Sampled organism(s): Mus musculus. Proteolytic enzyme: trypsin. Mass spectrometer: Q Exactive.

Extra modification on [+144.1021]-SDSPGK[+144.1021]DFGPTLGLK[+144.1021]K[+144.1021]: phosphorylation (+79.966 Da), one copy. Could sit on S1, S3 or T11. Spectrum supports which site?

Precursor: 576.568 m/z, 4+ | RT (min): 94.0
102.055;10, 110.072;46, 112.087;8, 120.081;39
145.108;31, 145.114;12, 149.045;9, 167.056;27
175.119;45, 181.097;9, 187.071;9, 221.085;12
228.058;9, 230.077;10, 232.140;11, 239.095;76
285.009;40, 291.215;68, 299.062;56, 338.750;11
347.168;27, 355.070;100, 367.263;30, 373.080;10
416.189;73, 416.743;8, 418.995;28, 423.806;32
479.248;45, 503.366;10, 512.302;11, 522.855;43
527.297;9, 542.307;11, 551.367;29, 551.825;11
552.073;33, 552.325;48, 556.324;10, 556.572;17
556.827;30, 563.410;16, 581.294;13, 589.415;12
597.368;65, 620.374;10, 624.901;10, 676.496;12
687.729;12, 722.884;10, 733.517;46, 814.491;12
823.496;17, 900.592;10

Putting the modification on S3 matches b1 at 232.140 and b2 at 347.168; putting it on S1 does not. The fragment evidence, y7++ at 522.855, y8++ at 551.367 and y13+++ at 597.368, agrees with S3 but not with T11. S3 bears the modification, and the peptide is [+144.1021]-SDS[+79.9663]PGK[+144.1021]DFGPTLGLK[+144.1021]K[+144.1021].

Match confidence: confident
Fragment assignments: Imm-F = 120.081, cleaved tag = 145.108, b1 = 232.140, y1 = 291.215, y3++ = 338.750, b2 = 347.168, y4++ = 367.263, b3-H3PO4 = 416.189, y5++ = 423.806, b7-H3PO4++ = 479.248, y7++ = 522.855, PGK[+144.1021]D internal = 542.307, y8++ = 551.367, p-H3PO4++++ = 552.073, p-H3PO4++++ isotope = 552.325, y2 = 563.410, b9-H3PO4++ = 581.294, y13+++ = 597.368, y9++ = 624.901, y3 = 676.496, y4 = 733.517